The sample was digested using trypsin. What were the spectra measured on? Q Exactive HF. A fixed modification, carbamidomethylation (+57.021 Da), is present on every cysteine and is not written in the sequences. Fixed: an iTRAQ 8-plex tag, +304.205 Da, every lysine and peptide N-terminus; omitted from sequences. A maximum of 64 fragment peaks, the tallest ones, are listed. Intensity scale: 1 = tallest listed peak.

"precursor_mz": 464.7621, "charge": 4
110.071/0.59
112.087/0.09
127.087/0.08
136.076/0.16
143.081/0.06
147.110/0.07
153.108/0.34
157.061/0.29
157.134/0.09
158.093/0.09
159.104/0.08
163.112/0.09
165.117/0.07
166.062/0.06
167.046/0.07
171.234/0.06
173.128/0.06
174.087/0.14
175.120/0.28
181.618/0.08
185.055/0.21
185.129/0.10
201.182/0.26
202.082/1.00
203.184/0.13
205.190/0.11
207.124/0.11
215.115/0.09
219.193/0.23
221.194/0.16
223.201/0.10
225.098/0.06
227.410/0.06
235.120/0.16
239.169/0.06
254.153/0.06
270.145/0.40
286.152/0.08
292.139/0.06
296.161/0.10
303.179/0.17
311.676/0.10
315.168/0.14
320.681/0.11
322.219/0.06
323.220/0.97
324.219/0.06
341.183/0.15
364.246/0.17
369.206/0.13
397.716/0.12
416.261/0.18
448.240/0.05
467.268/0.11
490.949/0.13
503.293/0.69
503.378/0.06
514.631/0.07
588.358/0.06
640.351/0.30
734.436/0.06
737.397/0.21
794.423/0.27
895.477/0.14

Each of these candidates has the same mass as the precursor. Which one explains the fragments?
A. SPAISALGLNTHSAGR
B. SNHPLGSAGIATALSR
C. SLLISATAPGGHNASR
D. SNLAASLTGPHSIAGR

SNLAASLTGPHSIAGR, choice D.

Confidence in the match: very high, 99%
Ion assignments: y1 +R (175.120); y3 +AG (303.179); y4 +I (416.261); y5 +S (503.293); y6 +H (640.351); y6^2 (320.681); y7 +P (737.397); y7^2 (369.206); y8 +G (794.423); y8^2 (397.716); y9 +T (895.477); y9^2 (448.240); y1-17 (158.093); y2-17 (215.115); y3-17 (286.152); y6-18^2 (311.676); a1 (364.246); int(GPH) (292.139); H immonium (110.071); R-17 immonium (112.087)